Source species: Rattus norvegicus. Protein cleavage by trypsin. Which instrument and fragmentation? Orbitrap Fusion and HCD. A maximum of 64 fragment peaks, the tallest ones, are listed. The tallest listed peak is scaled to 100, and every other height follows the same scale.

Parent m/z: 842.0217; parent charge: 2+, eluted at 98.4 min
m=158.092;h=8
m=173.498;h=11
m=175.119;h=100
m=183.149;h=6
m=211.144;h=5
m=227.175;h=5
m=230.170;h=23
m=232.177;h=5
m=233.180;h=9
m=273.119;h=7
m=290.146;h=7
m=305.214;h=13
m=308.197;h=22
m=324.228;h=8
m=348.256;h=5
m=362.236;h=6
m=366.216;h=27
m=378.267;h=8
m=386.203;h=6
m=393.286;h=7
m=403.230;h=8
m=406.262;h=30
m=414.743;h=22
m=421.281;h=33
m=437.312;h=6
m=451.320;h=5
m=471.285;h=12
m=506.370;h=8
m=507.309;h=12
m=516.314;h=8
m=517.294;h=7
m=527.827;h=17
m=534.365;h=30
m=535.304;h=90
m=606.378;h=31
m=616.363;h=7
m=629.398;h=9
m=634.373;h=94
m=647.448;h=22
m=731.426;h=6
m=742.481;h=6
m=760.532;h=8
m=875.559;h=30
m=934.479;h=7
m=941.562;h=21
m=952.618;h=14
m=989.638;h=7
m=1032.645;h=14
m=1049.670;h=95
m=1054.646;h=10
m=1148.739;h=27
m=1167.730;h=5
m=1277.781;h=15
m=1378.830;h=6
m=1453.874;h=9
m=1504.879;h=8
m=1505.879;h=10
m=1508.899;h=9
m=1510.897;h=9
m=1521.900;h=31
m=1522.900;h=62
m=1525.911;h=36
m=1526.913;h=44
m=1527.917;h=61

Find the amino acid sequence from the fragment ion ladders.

Precursor m/z = 842.0217, charge = 2+, neutral mass = 1682.029 Da.

y ladder (C-terminus first), start = water + proton (19.018):
y1 175.119: +156.101 = R
y2 290.146: +115.027 = D
y3 403.230: +113.084 = L/I
y4 516.314: +113.084 = L/I
y5 629.398: +113.084 = L/I
y6 742.481: +113.083 = L/I
y8 952.618: +210.137 = perhaps L/I + P (order unknown)
y9 1049.670: +97.052 = P
y10 1148.739: +99.069 = V
y11 1277.781: +129.042 = E
Remainder from the last y ion to MH+: 405.26 = T with the terminal +304.21

b series, read from the N-terminus, beginning at a proton (1.007):
b1 406.262: +405.255 = T with the terminal +304.21
b2 535.304: +129.042 = E
b3 634.373: +99.069 = V
b4 731.426: +97.053 = P
b6 941.562: +210.136 = perhaps L/I + P (order unknown)
b7 1054.646: +113.084 = L/I
b8 1167.730: +113.084 = L/I

Together the steps give (tmtpro)-TEVP<gap 210.136>LLLLDR, with each open stretch written as its mass. L stands for leucine or isoleucine, which have the same mass.

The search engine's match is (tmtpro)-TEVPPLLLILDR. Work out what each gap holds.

Gap 210.136 -> PL (210.137)
Total: 1682.030 Da calculated, 1682.029 Da from the precursor.

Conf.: confident, 99%
Fragment annotation: y1 +R (175.119); y2 +D (290.146); y3 +L (403.230); y4 +I (516.314); y5 +L (629.398); y6 +L (742.481); y8 +PL (952.618); y9 +P (1049.670); y10 +V (1148.739); y11 +E (1277.781); b1 +(tmtpro)-T (406.262); b2 +E (535.304); b3 +V (634.373); b4 +P (731.426); b6 +PL (941.562); b7 +L (1054.646); b8 +L (1167.730); y1-NH3 (158.092); y2-NH3 (273.119); y3-NH3 (386.203); y9-NH3 (1032.645); b2-H2O (517.294); b3-H2O (616.363); a1 (378.267); a2 (507.309); a3 (606.378); PL-CO internal (183.149); PL internal (211.144); LL internal (227.175); PPL internal (308.197); PLL internal (324.228); PPLL internal (421.281); PLLL internal (437.312); PPLLL internal (534.365); PPLLLI internal (647.448); tag ion (305.214)